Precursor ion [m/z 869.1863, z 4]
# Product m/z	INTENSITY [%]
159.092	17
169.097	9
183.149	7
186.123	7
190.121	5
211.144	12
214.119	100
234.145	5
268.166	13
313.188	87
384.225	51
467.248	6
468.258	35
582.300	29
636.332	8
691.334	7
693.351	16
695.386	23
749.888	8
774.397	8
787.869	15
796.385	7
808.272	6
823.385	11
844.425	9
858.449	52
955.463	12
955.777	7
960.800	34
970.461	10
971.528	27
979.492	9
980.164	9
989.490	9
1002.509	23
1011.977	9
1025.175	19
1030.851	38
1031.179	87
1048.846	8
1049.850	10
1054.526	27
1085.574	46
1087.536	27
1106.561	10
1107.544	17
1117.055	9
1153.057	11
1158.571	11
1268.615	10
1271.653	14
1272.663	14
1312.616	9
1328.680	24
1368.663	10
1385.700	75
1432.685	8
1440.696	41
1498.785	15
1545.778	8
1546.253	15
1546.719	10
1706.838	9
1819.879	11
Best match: [Carbamidomethyl]-VGVAPLPTFSGHSYPGYSTIGGWNLYINPHSK
Estimated probability: 0.90
Mods: carbamidomethylation on the N-terminus
Monoisotopic mass: 3472.7204 Da
Precursor mass error: -1.2 ppm
Explained intensity: 77%
Backbone bonds with an ion: 17 of 31
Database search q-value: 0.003
From protein: Putative ABC transporter-binding protein (FEAC_27220, A0A0D8FQH5)
Species: Ferrimicrobium acidiphilum
Measured neutral mass: 3472.716 Da
Order not fixed by the main ion series: P5-L6, P7-Y14, P15-T19, P29-H30, S31-K32
What each peak is:
159.092,W immonium
169.097,AP internal
183.149,PL-28 internal
186.123,a2
211.144,PL internal
214.119,b2
234.145,y2
268.166,VAP internal
313.188,b3
384.225,b4
468.258,y4
582.300,y5
636.332,y10^2
693.351,y12^2
695.386,y6
749.888,y13^2
858.449,y7
960.800,y26^3
971.528,y8
1002.509,y18^2
1030.851,y28^3
1031.179,y28^3+i
1054.526,y29^3
1085.574,y9
1087.536,y30^3
1106.561,y31^3
1271.653,y10
1272.663,y10+i
1328.680,y11
1368.663,y12-17
1385.700,y12
1440.696,y26^2
1498.785,y13
1545.778,y28^2

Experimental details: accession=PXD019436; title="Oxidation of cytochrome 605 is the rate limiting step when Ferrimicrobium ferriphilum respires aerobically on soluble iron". Species sampled: Ferrimicrobium acidiphilum DSM 19497. Peptides were produced with trypsin as the protease. Run on Orbitrap Fusion, fragmented with HCD.